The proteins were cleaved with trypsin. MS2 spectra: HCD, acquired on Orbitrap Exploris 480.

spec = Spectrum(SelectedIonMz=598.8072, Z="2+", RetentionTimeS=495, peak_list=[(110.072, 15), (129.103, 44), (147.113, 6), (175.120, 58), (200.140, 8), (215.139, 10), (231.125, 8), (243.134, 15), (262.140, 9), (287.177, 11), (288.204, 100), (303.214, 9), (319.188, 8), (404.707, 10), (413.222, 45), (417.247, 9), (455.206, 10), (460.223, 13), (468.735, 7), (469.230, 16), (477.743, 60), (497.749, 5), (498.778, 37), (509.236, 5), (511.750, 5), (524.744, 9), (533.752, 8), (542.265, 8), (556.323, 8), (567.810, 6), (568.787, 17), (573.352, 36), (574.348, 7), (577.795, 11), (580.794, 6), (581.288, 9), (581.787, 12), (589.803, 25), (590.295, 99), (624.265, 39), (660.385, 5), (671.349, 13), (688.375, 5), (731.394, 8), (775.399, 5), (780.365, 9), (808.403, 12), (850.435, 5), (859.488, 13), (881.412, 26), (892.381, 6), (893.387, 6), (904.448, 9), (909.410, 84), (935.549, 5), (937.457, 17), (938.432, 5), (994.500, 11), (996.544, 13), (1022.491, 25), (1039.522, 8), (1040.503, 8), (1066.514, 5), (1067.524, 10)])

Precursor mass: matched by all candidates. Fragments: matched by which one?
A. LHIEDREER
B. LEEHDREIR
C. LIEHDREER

Best fit: B

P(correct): 0.99
Peak identities:
m/z 288.204: y2
m/z 590.295: prec-NH3^2
m/z 909.410: b7
m/z 477.743: y7^2
m/z 175.120: y1
m/z 413.222: y6^2
m/z 624.265: b5
m/z 573.352: y4
m/z 881.412: a7
m/z 1022.491: b8
m/z 589.803: prec-H2O^2
m/z 937.457: y7-NH3
m/z 469.230: y7-NH3^2
m/z 243.134: b2
m/z 110.072: immonium H
m/z 671.349: y5-NH3
m/z 808.403: y6-NH3
m/z 287.177: y4^2
m/z 994.500: a8
m/z 215.139: a2
m/z 455.206: b7^2
m/z 404.707: y6-NH3^2
m/z 417.247: y3
m/z 780.365: b6
m/z 533.752: y8-NH3^2
m/z 542.265: y8^2
m/z 556.323: y4-NH3
m/z 468.735: y7-H2O^2
m/z 893.387: b7-NH3 isotope
m/z 892.381: b7-NH3
m/z 509.236: b4
m/z 511.750: b8^2
m/z 688.375: y5